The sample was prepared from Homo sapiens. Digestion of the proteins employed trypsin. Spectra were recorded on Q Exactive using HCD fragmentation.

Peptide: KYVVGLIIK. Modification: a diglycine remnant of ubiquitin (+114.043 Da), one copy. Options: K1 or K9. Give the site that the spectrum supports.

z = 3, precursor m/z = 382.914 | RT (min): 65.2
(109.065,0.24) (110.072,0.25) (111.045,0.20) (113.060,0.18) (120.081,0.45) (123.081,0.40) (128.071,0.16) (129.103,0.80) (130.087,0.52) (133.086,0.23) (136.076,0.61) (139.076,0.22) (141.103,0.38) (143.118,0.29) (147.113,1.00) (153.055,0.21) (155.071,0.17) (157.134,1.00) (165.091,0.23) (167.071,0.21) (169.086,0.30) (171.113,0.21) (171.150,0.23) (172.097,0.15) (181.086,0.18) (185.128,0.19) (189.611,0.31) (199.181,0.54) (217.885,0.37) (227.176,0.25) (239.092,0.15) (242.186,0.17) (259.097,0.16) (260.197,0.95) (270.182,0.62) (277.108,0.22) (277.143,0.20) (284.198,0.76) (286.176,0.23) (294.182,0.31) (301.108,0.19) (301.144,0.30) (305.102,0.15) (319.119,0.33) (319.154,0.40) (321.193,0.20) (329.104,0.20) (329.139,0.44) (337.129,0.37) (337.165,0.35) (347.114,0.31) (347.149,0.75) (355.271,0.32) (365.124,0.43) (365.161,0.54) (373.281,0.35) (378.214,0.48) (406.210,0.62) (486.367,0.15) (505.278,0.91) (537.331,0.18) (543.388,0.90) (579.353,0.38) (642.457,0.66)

With the modification at K1, the peptide reads K(gg)YVVGLIIK. When tested against y1 at 147.113, y2 at 260.197 and b3 at 505.278, the placement at K1 holds and the placement at K9 does not.

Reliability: 99%
Labelled peaks:
y1-H2O: 129.10
y1-NH3: 130.09
imm. Y: 136.08
y1: 147.11
y2-H2O: 242.19
y2: 260.20
int(VGL): 270.18
int(GLI): 284.20
y3-H2O: 355.27
y3: 373.28
a2: 378.21
b2: 406.21
y4: 486.37
b3: 505.28
y5: 543.39
y6: 642.46